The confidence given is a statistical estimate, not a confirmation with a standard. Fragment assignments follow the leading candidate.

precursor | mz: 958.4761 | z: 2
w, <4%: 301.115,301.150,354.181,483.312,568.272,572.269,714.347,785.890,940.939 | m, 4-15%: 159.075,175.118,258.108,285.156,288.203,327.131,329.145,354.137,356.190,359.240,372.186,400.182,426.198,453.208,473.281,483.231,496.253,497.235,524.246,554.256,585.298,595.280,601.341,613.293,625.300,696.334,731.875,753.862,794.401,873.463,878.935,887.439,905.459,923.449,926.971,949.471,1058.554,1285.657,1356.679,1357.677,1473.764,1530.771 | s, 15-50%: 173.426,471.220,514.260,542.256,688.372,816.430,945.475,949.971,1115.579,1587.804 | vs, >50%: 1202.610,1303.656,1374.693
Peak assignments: y1 = 175.12 | y2 = 288.20 | y3 = 359.24 | y4 = 473.28 | y5 = 601.34 | y6 = 688.37 | y7 = 816.43 | y8 = 945.48 | y9 = 1058.55 | y10 = 1115.58 | y11 = 1202.61 | y12 = 1303.66 | y13 = 1374.69 | y14 = 1473.76 | y16 = 1587.80 | y16++ = 794.40 | y18++ = 887.44 | b3 = 258.11 | b4 = 329.15 | b7 = 542.26 | b8 = 613.29 | b9 = 714.35 | y12-H2O = 1285.66 | y13-H2O = 1356.68 | y13-NH3 = 1357.68 | y16-NH3++ = 785.89 | b7-H2O = 524.25 | b8-H2O = 595.28 | b9-H2O = 696.33 | a4 = 301.15 | a7 = 514.26 | a8 = 585.30 | prec-H2O++ = 949.47 | prec-NH3++ = 949.97 | int. AGGV = 285.16 | int. N(deam)AGG = 301.12
Sequences that fit:
  AAN(deam)AGGVATSGLEQSQNALR (high)
Precursor error: -1.0 ppm | Share of listed intensity explained: 76% | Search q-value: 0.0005 | Measured neutral mass: 1914.938 Da | Residues whose order the peaks leave open: none

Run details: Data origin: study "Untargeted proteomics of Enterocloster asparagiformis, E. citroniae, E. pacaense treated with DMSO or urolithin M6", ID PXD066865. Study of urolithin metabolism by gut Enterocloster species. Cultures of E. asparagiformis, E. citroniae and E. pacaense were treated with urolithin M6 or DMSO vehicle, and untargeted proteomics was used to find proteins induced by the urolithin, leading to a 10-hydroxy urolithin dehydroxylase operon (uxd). The sample: material: cell lysate; treatment: vehicle (DMSO); time: 4 h. The proteins had been digested by trypsin. Analysis was carried out on Orbitrap Fusion.